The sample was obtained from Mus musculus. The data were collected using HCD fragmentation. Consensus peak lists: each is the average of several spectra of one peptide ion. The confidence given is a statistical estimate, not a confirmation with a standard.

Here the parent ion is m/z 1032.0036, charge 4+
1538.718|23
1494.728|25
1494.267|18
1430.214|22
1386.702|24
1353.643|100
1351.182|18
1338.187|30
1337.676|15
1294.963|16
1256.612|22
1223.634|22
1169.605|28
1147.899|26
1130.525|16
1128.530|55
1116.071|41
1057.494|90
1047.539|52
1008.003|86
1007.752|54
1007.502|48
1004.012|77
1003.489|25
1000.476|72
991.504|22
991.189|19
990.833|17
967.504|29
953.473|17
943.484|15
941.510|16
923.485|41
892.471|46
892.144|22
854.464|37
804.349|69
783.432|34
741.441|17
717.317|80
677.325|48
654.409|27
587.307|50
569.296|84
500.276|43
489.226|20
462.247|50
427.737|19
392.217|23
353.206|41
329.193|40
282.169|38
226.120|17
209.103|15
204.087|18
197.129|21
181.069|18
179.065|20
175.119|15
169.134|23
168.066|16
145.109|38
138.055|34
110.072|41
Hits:
1. (itraq4)-HAFSPVASVES(ph)ASGETLHSPK(itraq4)VGQPGAAGPVSPMC(cam)PGR 0.40
2. (itraq4)-HAFSPVASVESAS(ph)GETLHSPK(itraq4)VGQPGAAGPVSPMC(cam)PGR 0.35
3. (itraq4)-HAFSPVASVESASGET(ph)LHSPK(itraq4)VGQPGAAGPVSPMC(cam)PGR 0.10
Source protein: Alpha-2-HS-glycoprotein (Ahsg, P29699) | Protein positions: 302-339
Matched peaks (first sequence):
110.072,imm. H
145.109,intact tag
169.134,int PV-CO
175.119,y1
197.129,int PV
226.120,int QP
282.169,b1
329.193,y3
353.206,b2
392.217,b6^2+
427.737,b7^2+
462.247,b8-H2O^2+
489.226,y4
500.276,b3
569.296,b4-H2O
587.307,b4
654.409,int PK(itraq4)VGQ
677.325,y14^2+
717.317,y6
783.432,b6
804.349,y7
854.464,b7
923.485,b8-H2O
941.510,b8
1000.476,y9
1007.502,p-H3PO4^4+
1007.752,p-H3PO4^4+ isotope
1008.003,p-H3PO4^4+ 2nd isotope
1047.539,y20^2+
1057.494,y10
1116.071,y21^2+
1128.530,y11
1147.899,y33^3+
1169.605,b10
1351.182,y26-NH3^2+
1353.643,y14
1386.702,b24^2+
1538.718,y16